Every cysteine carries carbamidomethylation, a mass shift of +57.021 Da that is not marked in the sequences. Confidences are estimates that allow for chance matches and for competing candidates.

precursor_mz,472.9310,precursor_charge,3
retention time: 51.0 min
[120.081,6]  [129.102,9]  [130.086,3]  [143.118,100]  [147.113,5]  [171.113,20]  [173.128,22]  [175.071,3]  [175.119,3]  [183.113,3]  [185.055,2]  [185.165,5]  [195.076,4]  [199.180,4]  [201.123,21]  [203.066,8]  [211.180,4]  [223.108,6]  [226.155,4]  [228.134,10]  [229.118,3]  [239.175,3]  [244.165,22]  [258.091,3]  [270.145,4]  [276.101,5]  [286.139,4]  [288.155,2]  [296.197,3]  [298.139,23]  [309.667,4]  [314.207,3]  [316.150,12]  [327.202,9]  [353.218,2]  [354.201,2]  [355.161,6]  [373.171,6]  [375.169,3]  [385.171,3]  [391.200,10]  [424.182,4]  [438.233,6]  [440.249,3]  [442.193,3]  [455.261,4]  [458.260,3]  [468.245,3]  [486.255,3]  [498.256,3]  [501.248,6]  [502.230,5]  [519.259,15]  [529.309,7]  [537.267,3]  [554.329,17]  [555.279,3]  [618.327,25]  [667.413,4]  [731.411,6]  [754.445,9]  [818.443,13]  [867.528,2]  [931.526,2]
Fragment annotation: 147.113 y1; 244.165 y2; 391.200 y3; 519.259 y4; 618.327 y5; 309.667 y5(2+); 731.411 y6; 818.443 y7; 931.526 y8; 171.113 b2; 286.139 b3; 373.171 b4; 486.255 b5; 129.102 y1-18; 130.086 y1-17; 226.155 y2-18; 327.202 y3-64; 455.261 y4-64; 501.248 y4-18; 502.230 y4-17; 554.329 y5-64; 667.413 y6-64; 754.445 y7-64; 867.528 y8-64; 355.161 b4-18; 468.245 b5-18; 143.118 a2; 458.260 a5; 173.128 internal SL-28; 175.071 internal DS-28; 183.113 internal SL-18; 185.055 internal DS-18; 201.123 internal SL; 203.066 internal DS; 228.134 internal VQ; 229.118 internal ID; 276.101 internal QM(+15.99); 296.197 internal SLL-18; 298.139 internal IDS-18; 314.207 internal SLL; 316.150 internal IDS; 375.169 internal VQM(+15.99)
Rank 1: GIDSLLSIVQM(+15.99)PK, high
Calculated mass: 1415.7694 Da | Mass error: +1.2 ppm | Matched intensity: 85% | Backbone bonds with an ion: 11 of 12 | Source protein: N5-carboxyaminoimidazole ribonucleotide mutase (purE, B6EP27)

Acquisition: This sample is of Aliivibrio salmonicida LFI1238 origin. Recorded for this sample: strain: LFI1238; medium: minimal medium with 1% beta-chitin as sole carbon source; time: mid-exponential phase. Proteolysis was carried out with trypsin. The instrument in this experiment was Q Exactive; ions were fragmented by HCD.